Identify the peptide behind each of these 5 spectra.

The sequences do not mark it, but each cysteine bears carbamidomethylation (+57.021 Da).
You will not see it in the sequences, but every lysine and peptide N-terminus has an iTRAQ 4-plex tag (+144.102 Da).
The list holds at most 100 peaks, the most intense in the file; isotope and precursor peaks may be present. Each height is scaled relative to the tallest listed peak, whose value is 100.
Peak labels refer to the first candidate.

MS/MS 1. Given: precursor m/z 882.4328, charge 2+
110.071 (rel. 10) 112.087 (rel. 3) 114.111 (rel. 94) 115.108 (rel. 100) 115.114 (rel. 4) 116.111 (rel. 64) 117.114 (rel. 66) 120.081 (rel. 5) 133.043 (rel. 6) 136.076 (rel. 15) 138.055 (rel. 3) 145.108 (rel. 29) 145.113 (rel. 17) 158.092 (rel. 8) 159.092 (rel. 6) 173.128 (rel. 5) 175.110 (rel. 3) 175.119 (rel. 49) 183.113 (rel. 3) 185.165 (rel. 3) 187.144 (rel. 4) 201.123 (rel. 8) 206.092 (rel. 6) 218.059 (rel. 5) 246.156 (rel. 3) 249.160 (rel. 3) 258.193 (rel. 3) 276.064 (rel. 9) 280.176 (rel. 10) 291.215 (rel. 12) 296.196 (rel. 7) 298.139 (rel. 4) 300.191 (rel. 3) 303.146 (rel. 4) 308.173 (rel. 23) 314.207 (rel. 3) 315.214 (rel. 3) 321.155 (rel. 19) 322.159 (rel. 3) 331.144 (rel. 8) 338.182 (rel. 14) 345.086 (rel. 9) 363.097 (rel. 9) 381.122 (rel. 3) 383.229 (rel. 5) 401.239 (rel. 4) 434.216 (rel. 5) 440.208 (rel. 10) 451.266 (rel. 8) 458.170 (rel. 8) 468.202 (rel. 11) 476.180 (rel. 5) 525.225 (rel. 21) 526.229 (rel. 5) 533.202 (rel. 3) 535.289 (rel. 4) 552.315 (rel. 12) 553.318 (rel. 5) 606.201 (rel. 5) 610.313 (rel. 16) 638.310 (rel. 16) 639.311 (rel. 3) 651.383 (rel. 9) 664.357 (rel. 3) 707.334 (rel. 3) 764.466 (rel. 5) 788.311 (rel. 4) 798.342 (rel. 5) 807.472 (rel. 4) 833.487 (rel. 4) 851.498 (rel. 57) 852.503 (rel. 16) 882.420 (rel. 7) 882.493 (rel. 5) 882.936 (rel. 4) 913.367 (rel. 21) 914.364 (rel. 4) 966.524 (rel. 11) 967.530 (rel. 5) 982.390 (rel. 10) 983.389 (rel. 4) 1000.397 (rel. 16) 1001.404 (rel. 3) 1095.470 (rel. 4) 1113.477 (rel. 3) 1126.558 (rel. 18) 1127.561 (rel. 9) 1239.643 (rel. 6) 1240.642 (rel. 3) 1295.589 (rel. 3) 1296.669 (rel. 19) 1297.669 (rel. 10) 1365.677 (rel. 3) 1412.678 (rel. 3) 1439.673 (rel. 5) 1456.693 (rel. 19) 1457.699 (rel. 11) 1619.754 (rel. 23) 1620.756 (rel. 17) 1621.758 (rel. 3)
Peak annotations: {"115.108": "reporter ion", "114.111": "reporter ion", "117.114": "reporter ion", "116.111": "reporter ion", "851.498": "y7", "175.119": "y1", "145.108": "intact tag", "308.173": "b1", "913.367": "b6", "525.225": "b3", "1456.693": "y12", "321.155": "y2-NH3", "1296.669": "y11", "1126.558": "y9", "1000.397": "b7", "638.310": "b4", "610.313": "a4", "852.503": "y7 iso1", "136.076": "immonium Y", "338.182": "y2", "552.315": "y4", "1457.699": "y12 iso1", "468.202": "b2", "966.524": "y8", "982.390": "b7-H2O", "1297.669": "y11 iso1", "440.208": "a2", "280.176": "a1", "345.086": "internal-CDS-H2O", "1127.561": "y9 iso1", "651.383": "y5", "363.097": "internal-CDS", "276.064": "internal-CD", "201.123": "internal-SI", "451.266": "y3", "158.092": "y1-NH3", "331.144": "internal-CGL", "296.196": "internal-IVT-H2O", "133.043": "immonium C(cam)", "1239.643": "y10", "1439.673": "y12-NH3", "173.128": "internal-SI-CO", "764.466": "y6", "476.180": "internal-LCDS", "218.059": "internal-CG", "526.229": "b3 iso1", "967.530": "y8 iso1", "798.342": "b5", "553.318": "y4 iso1", "983.389": "b7-H2O iso1", "1095.470": "b8-H2O", "914.364": "b6 iso1", "833.487": "y7-H2O", "401.239": "internal-SIVT", "535.289": "y4-NH3", "115.114": "reporter ion", "314.207": "internal-IVT", "1001.404": "b7 iso1", "1113.477": "b8", "1240.642": "y10 iso1", "300.191": "internal-SIV", "322.159": "y2-NH3 iso1", "639.311": "b4 iso1", "183.113": "internal-SI-H2O", "112.087": "immonium R-NH3", "1295.589": "b10-H2O"}
Sequence: YCGLCDSIVTIYR
Certainty: 99%
Also possible: nothing close
Calculated mass: 1762.8504 Da | Cleavages seen: 12 of 12 | Organism: Mus musculus

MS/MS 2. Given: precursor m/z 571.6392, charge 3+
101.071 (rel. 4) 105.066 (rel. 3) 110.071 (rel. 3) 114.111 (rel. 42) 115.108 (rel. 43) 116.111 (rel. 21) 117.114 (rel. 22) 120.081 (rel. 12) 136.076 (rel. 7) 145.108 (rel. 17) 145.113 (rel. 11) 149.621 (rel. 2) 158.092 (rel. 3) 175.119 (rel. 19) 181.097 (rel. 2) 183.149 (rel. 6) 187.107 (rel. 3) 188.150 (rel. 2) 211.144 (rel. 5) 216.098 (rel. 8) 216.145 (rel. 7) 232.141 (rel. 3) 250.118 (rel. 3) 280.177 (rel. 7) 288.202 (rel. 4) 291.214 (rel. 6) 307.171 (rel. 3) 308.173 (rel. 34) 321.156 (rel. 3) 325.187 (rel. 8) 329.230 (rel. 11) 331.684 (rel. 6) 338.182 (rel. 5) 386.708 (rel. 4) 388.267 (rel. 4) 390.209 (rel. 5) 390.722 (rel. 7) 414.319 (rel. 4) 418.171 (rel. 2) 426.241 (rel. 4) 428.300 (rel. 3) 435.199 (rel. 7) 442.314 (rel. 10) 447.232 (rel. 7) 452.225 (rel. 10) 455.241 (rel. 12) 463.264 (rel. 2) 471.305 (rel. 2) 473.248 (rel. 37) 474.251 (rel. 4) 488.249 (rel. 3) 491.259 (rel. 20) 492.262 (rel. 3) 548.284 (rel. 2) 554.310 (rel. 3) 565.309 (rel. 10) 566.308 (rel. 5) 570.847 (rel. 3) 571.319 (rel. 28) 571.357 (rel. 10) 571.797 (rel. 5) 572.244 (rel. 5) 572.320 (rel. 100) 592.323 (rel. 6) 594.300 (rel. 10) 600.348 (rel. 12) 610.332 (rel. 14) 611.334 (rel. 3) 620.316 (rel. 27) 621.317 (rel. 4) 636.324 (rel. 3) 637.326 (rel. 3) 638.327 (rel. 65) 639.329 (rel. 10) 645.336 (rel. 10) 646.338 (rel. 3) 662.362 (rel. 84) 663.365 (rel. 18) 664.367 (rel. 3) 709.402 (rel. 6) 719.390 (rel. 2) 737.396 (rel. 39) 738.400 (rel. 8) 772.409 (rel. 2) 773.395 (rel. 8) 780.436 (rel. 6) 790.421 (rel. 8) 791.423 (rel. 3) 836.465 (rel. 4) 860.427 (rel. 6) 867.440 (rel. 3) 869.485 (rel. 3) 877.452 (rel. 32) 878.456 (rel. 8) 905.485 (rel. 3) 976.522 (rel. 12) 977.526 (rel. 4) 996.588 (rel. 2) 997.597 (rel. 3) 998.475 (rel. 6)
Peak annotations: {"662.362": "y5", "638.327": "b5", "115.108": "reporter ion", "114.111": "reporter ion", "737.396": "b6", "473.248": "b4-H2O", "877.452": "y7", "620.316": "b5-H2O", "117.114": "reporter ion", "116.111": "reporter ion", "491.259": "b4", "175.119": "y1", "663.365": "y5 iso1", "145.108": "intact tag", "610.332": "a5", "120.081": "immonium F", "976.522": "y8", "639.329": "b5 iso1", "565.309": "y4", "452.225": "y3", "645.336": "y5-NH3", "878.456": "y7 iso1", "773.395": "y6-NH3", "325.187": "internal-PLN", "738.400": "b6 iso1", "216.098": "internal-SQ", "790.421": "y6", "435.199": "y3-NH3", "136.076": "immonium Y", "183.149": "internal-PL-CO", "331.684": "y5^2", "860.427": "y7-NH3", "709.402": "a6", "211.144": "internal-PL", "338.182": "y2", "566.308": "y4 iso1", "390.209": "b3", "621.317": "b5-H2O iso1", "836.465": "b7", "977.526": "y8 iso1", "474.251": "b4-H2O iso1", "101.071": "immonium Q", "321.156": "y2-NH3", "232.141": "b1", "187.107": "internal-VS", "646.338": "y5-NH3 iso1", "158.092": "y1-NH3", "905.485": "b8-H2O", "611.334": "a5 iso1", "791.423": "y6 iso1", "492.262": "b4 iso1", "488.249": "internal-PLNY", "664.367": "y5 iso2", "463.264": "a4", "719.390": "b6-H2O", "548.284": "y4-NH3"}
Sequence: STGTFVVSQPLNYR
Certainty: 99%
Also possible: nothing close
Calculated mass: 1711.9015 Da | Cleavages seen: 12 of 13 | Organism: Mus musculus

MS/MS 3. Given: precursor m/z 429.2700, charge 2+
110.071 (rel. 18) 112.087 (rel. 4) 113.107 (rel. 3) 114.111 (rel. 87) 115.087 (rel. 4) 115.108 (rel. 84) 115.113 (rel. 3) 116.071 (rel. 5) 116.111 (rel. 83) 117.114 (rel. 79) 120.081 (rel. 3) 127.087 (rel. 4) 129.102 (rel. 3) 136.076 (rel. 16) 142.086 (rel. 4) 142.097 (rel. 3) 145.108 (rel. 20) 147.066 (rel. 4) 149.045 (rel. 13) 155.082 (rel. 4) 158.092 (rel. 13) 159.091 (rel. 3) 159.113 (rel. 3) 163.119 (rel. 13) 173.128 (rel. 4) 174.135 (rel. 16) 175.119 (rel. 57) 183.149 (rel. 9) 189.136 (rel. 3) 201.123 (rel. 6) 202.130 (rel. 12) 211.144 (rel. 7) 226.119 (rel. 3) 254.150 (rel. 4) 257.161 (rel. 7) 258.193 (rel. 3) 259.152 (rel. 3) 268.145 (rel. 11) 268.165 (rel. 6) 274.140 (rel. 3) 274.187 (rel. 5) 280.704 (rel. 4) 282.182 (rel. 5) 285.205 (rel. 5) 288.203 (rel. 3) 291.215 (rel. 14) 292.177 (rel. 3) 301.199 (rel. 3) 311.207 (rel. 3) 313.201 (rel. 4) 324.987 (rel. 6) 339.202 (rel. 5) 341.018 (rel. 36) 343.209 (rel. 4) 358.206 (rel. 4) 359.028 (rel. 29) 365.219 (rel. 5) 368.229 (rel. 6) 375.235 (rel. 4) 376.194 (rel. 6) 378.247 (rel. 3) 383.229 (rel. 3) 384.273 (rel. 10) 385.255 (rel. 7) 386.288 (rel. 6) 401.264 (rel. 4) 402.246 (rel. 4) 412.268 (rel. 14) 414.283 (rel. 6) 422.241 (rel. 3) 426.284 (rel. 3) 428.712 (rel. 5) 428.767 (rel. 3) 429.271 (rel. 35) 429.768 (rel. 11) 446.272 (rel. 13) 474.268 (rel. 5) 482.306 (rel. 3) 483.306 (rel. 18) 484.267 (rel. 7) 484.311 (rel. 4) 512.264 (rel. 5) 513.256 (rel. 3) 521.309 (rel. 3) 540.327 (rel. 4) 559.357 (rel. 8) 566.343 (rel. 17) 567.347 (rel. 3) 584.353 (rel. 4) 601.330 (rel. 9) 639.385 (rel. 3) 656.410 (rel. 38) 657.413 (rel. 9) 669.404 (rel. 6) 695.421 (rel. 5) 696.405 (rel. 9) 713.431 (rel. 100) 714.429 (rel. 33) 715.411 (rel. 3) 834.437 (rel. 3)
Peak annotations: {"114.111": "reporter ion", "115.108": "reporter ion", "116.111": "reporter ion", "117.114": "reporter ion", "175.119": "y1", "656.410": "y6", "429.271": "precursor^2", "145.108": "intact tag", "483.306": "b4", "566.343": "b5-H2O", "174.135": "a1", "412.268": "b3", "446.272": "y4", "158.092": "y1-NH3", "202.130": "b1", "384.273": "a3", "657.413": "y6 iso1", "559.357": "y5", "257.161": "y2-NH3", "282.182": "internal-PLA", "274.187": "y2", "584.353": "b5", "375.235": "y3", "484.311": "b4 iso1", "358.206": "y3-NH3", "112.087": "immonium R-NH3", "115.113": "reporter ion", "383.229": "internal-PLAT", "567.347": "b5-H2O iso1", "639.385": "y6-NH3"}
Sequence: GPLATVR
Certainty: 99%
Also possible: nothing close
Calculated mass: 856.5252 Da | Cleavages seen: 6 of 6 | Organism: Mus musculus

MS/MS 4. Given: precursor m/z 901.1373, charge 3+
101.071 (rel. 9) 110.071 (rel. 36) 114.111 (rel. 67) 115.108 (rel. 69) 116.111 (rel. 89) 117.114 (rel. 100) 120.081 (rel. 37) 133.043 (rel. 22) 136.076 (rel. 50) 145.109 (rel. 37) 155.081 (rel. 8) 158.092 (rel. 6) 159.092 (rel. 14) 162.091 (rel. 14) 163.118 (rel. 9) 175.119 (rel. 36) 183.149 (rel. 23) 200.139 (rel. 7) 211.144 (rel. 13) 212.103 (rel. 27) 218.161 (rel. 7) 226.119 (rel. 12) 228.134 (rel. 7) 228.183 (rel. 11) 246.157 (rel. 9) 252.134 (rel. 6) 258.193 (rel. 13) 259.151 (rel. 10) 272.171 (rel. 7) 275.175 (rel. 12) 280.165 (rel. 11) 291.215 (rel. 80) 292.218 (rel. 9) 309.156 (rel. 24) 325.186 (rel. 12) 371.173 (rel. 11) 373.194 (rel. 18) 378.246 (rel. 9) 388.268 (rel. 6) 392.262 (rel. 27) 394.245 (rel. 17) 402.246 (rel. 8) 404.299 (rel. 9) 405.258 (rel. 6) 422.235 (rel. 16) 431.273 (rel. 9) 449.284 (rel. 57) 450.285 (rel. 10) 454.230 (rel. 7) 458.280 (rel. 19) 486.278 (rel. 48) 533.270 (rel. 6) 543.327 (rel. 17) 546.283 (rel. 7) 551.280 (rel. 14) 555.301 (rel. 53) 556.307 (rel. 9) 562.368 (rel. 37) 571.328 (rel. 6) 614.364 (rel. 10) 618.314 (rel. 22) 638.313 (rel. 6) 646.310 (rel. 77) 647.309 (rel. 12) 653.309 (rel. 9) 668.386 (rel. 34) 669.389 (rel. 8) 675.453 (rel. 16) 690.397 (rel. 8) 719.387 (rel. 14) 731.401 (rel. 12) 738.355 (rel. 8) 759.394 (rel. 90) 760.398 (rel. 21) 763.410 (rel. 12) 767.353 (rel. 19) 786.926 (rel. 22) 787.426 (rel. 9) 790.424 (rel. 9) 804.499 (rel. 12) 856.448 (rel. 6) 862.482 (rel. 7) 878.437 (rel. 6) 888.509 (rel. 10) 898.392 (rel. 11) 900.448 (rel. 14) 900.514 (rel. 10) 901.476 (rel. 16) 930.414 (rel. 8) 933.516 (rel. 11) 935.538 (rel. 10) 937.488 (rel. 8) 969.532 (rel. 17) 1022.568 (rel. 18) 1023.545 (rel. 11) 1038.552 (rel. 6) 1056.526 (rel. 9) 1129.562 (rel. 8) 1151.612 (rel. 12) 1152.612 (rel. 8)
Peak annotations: {"117.114": "reporter ion", "759.394": "b5", "116.111": "reporter ion", "291.215": "y1", "646.310": "b4", "115.108": "reporter ion", "114.111": "reporter ion", "449.284": "y3", "486.278": "b3", "145.109": "intact tag", "562.368": "y4", "392.262": "y2", "309.156": "internal-PPN", "618.314": "a4", "133.043": "immonium C(cam)", "786.926": "y13^2", "760.398": "b5 iso1", "458.280": "a3", "1022.568": "y8", "373.194": "b2", "969.532": "b7", "675.453": "y5", "551.280": "internal-PPNIE", "325.186": "internal-PNI", "1151.612": "y9", "647.309": "b4 iso1", "731.401": "a5", "804.499": "y6", "371.173": "internal-CLP", "259.151": "b1", "450.285": "y3 iso1", "935.538": "y7", "431.273": "y3-H2O", "292.218": "y1 iso1", "787.426": "y13^2 iso1", "1152.612": "y9 iso1", "1129.562": "b8", "454.230": "internal-PNIE", "856.448": "b6", "638.313": "internal-PPNIES"}
Sequence: NNLCLPICPPNIESMEILGTK
Certainty: 99%
Also possible: nothing close
Calculated mass: 2700.3893 Da | Cleavages seen: 17 of 20 | Organism: Mus musculus

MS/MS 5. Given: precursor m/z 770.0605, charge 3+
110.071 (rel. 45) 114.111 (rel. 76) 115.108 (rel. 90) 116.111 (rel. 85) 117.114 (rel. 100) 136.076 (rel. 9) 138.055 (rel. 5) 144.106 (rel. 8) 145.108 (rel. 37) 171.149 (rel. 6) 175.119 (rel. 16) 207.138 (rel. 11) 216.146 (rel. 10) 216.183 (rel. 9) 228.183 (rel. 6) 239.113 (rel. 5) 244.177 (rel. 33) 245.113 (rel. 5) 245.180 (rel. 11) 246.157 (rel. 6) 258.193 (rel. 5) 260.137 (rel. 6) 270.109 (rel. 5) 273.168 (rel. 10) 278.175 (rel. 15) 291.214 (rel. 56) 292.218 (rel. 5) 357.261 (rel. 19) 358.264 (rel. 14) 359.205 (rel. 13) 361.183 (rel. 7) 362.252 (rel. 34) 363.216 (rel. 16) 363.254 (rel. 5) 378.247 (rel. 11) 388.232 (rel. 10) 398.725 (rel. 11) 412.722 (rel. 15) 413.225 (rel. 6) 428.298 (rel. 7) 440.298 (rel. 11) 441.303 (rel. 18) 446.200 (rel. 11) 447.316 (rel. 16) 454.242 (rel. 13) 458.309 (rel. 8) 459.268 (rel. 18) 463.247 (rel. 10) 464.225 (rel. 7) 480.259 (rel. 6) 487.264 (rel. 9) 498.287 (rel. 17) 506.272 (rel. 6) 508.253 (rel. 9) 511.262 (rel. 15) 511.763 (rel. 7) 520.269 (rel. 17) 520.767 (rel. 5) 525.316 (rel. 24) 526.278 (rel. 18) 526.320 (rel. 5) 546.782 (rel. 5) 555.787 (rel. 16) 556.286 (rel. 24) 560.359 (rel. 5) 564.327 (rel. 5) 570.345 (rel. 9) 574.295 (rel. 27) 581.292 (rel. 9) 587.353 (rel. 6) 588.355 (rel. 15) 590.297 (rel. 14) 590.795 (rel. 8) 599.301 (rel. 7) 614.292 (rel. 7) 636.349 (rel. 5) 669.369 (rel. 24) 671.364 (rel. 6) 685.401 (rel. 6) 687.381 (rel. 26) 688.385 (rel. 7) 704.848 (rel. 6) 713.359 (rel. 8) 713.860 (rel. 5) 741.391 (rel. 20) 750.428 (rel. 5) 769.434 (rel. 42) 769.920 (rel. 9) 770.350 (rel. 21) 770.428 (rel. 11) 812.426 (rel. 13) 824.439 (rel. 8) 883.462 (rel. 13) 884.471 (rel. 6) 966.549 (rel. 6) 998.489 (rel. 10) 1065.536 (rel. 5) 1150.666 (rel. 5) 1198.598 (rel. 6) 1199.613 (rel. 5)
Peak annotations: {"117.114": "reporter ion", "115.108": "reporter ion", "116.111": "reporter ion", "114.111": "reporter ion", "291.214": "y1", "110.071": "immonium H", "145.108": "intact tag", "362.252": "y2", "244.177": "b1", "574.295": "b4", "687.381": "b5", "525.316": "y3", "669.369": "b5-H2O", "556.286": "y9^2", "741.391": "y5", "459.268": "a3", "520.269": "b8^2", "555.787": "b9^2", "412.722": "b6^2", "511.262": "b8-H2O^2", "590.297": "b10-H2O^2", "454.242": "b7-H2O^2", "812.426": "y6", "359.205": "b2", "883.462": "y7", "245.180": "b1 iso1", "998.489": "y8", "463.247": "b7^2", "487.264": "b3", "216.183": "a1", "136.076": "immonium Y", "590.795": "b10-H2O^2 iso1", "824.439": "b6", "713.359": "b12^2", "688.385": "b5 iso1", "511.763": "b8-H2O^2 iso1", "599.301": "b10^2", "413.225": "b6^2 iso1", "1198.598": "y10", "884.471": "y7 iso1", "704.848": "b12-NH3^2", "546.782": "b9-H2O^2", "636.349": "y4-H2O", "363.254": "y2 iso1", "713.860": "b12^2 iso1", "520.767": "b8^2 iso1", "239.113": "internal-HT", "292.218": "y1 iso1", "526.320": "y3 iso1"}
Sequence: VDQSLHTNASLDAASEYAK
Certainty: 99%
Also possible: nothing close
Calculated mass: 2307.1586 Da | Cleavages seen: 17 of 18 | Organism: Mus musculus

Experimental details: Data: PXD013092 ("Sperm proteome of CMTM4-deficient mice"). Sampled organism(s): Mus musculus. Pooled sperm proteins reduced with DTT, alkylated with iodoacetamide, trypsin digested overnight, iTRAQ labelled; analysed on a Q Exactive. The sample: material: sperm; itraq mix: Cmtm4 knockout and wild type. Peptides were produced with trypsin as the protease. These spectra were measured on Q Exactive.